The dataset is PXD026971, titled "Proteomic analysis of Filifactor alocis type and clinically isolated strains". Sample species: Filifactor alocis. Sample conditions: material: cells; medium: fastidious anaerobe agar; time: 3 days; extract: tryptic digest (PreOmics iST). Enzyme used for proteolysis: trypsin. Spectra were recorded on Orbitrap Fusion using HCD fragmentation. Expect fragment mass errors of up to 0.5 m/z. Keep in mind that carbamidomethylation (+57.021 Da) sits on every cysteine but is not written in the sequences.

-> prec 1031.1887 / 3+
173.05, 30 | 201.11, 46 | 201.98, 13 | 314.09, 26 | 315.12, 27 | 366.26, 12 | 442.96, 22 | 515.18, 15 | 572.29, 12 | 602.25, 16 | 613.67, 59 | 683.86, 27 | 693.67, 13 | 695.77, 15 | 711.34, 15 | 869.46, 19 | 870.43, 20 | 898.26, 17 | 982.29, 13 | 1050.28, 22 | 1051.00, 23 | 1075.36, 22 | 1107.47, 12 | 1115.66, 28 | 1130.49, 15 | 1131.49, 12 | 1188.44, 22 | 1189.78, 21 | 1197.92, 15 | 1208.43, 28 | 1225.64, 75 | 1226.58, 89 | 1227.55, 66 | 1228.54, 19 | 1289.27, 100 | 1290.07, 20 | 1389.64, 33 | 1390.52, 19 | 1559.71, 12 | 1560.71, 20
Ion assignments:
  869.46 y7
  1226.58 y10
  613.67 y10++
  1389.64 y11
  695.77 y11++
  1559.71 y13
  1051.00 y19++
  1289.27 y23++
  201.11 b2
  314.09 b3
  515.18 b5
  173.05 a2
  982.29 b19++ or y8
  1227.55 y10 iso1
  1390.52 y11 iso1
Candidate: SLISNPGCYPTASALGLYPFIDN[+0.9840]HLIEK
P(correct): 0.80
Observed mass: 3090.544 Da